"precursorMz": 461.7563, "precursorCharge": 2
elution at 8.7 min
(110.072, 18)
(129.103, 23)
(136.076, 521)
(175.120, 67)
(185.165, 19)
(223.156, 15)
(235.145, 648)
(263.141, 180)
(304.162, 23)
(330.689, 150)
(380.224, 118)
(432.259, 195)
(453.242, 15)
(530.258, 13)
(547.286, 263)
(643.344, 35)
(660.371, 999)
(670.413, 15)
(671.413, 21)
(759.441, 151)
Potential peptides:
  YVLDKER - confident
Modified residues: none
Molecular formula: C41H67N11O13
Calculated monoisotopic mass: 921.4920 Da
Mass error: +6.6 ppm
Explained intensity: 97%
Explained peaks: 136.076 is Imm-Y, 175.120 is y1, 235.145 is a2, 263.141 is b2, 304.162 is y2, 330.689 is y5++, 380.224 is y6++, 432.259 is y3, 453.242 is precursor-NH3++, 530.258 is y4-NH3, 547.286 is y4, 643.344 is y5-NH3, 660.371 is y5, 759.441 is y6

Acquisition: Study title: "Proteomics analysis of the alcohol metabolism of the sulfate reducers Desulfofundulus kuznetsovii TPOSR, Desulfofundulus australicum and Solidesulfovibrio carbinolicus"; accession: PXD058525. Recorded for this sample: material: cells; genotype: wild type; treatment: electron donor: ethanol; dose: 20 mM; medium: sulfate basal medium with cobalt and vitamin B12; time: mid-exponential phase. enzyme=trypsin. The peptide ions were fragmented by HCD; the mass spectrometer was Orbitrap Exploris 480.